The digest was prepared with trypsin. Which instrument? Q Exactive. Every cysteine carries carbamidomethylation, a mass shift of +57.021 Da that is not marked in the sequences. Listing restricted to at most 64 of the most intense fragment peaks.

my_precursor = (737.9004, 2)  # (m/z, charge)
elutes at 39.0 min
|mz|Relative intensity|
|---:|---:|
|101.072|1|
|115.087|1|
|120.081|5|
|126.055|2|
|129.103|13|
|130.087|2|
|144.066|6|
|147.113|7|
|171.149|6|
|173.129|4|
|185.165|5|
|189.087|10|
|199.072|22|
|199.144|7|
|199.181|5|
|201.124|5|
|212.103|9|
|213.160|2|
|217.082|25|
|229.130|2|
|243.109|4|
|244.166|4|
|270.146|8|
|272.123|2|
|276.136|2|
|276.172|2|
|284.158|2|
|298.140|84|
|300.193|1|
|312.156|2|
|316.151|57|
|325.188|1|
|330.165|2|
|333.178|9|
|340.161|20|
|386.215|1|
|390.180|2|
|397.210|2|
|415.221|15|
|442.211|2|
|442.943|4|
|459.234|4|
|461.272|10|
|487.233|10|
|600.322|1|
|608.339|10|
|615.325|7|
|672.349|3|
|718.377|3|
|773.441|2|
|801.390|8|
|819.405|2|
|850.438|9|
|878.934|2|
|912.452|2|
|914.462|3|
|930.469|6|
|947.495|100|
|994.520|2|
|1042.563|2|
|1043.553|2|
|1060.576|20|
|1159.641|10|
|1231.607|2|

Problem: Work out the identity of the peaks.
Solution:
147.113 y1
333.178 y3
461.272 y4
608.339 y5
850.438 y7
947.495 y8
1060.576 y9
1159.641 y10
217.082 b2
316.151 b3
415.221 b4
600.322 b11(2+)
129.103 y1-H2O
130.087 y1-NH3
718.377 y6-H2O
930.469 y8-NH3
1042.563 y9-H2O
1043.553 y9-NH3
199.072 b2-H2O
298.140 b3-H2O
397.210 b4-H2O
189.087 a2
171.149 int(VV-CO)
173.129 int(TV-CO)
185.165 int(VL-CO)
199.144 int(VV)
201.124 int(TV)
212.103 int(PN)
213.160 int(VL)
243.109 int(NQ)
276.136 int(QF)
276.172 int(FK)
300.193 int(TVV)
325.188 int(LPN)
340.161 int(PNQ)
390.180 int(NQF)
487.233 int(PNQF)
615.325 int(PNQFK)
672.349 int(PNQFKG)
101.072 immonium Q
120.081 immonium F

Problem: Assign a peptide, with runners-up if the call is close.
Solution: DTVVLPNQFKGEK (confidence 99%)

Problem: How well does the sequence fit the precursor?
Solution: The calculated m/z equals 737.8986; accordingly, the error equals +2.4 ppm.

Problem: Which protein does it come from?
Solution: Large ribosomal subunit protein uL1 (rplA, A0A0B7GTZ5, Treponema phagedenis), residues 57 to 69.